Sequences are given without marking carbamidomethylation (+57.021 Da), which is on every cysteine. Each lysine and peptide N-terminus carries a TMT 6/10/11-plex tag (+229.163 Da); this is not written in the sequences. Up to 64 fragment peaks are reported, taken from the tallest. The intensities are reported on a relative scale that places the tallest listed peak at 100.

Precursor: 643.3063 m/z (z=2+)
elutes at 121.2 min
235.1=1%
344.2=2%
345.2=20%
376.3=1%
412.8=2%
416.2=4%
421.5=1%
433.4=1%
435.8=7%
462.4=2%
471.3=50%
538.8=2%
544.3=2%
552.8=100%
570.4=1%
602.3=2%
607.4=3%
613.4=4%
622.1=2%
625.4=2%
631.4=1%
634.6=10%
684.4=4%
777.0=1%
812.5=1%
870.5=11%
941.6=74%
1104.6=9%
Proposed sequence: NPENWAYY
Posterior probability: 99%
PTMs: only the fixed ones; Molecular formula: C58[13C]4H81N12[15N]O17; Theoretical neutral mass: 1284.5978 Da; Precursor error: +0.2 ppm; Intensity explained: 43%; Bond coverage: 6 of 7; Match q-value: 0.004; Protein's organism: Homo sapiens; Neutral mass: 1284.598 Da; Peptide ends: one end was not made by the enzyme
Fragment annotation:
345.2  y2
416.2  y3
602.3  y4
344.2  b1
570.4  b3
684.4  b4
870.5  b5
941.6  b6
1104.6  b7
634.6  precursor-H2O++

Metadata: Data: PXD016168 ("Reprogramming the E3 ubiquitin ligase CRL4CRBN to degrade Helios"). Organism(s): Homo sapiens. Digestion was done with trypsin. Which instrument and fragmentation? Orbitrap Fusion Lumos and CID. Fragment tolerance: 0.5 m/z.